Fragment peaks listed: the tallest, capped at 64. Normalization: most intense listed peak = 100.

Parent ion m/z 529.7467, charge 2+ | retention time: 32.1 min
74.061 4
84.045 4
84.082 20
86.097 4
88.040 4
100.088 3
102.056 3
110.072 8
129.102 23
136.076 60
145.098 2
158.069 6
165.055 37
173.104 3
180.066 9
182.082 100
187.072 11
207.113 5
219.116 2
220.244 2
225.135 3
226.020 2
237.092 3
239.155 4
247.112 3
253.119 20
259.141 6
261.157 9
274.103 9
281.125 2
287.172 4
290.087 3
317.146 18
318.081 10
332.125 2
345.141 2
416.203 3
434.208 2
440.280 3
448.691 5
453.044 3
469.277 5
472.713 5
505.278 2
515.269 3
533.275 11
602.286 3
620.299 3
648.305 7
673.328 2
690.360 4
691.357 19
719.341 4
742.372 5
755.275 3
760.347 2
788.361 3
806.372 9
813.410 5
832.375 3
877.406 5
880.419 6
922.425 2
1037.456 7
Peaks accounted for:
ion	m/z
y1 +Y	182.082
y2 +A	253.119
b3 +GTK	287.172
b4 +M[Oxidation]	434.208
b5 +V	533.275
b6 +S	620.299
b8 +AD	806.372
b9 +A	877.406
b4-H2O	416.203
b5-CH4SO	469.277
b5-H2O	515.269
b7-H2O	673.328
b8-CH4SO	742.372
b8-H2O	788.361
b9-CH4SO	813.410
a5	505.278
internal-AD	187.072
internal-M[Oxidation]V-CO	219.116
internal-M[Oxidation]V	247.112
internal-SAD	274.103
internal-SADA	345.141
imm T	74.061
imm K-NH3	84.082
imm D	88.040
imm Y	136.076
Proposed peptides:
1) GTKM[Oxidation]VSADAY (99%)
Modified residues: oxidation on M4; Theoretical neutral mass: 1057.4750 Da; Error: +3.6 ppm; Explained intensity: 55%; Cleavages seen: 6 of 9; From protein: 2',3'-cyclic-nucleotide 3'-phosphodiesterase (CNP, P09543); Position in protein: 77-86; Observed mass: 1057.479 Da; Residues whose order the peaks leave open: G1-K3, A7-D8

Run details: Organism: Homo sapiens. Experimental condition: extract: MHC class I immunoprecipitated peptides. Digestion: none; peptides measured without protease treatment. Measurements were performed with orbitrap as the instrument.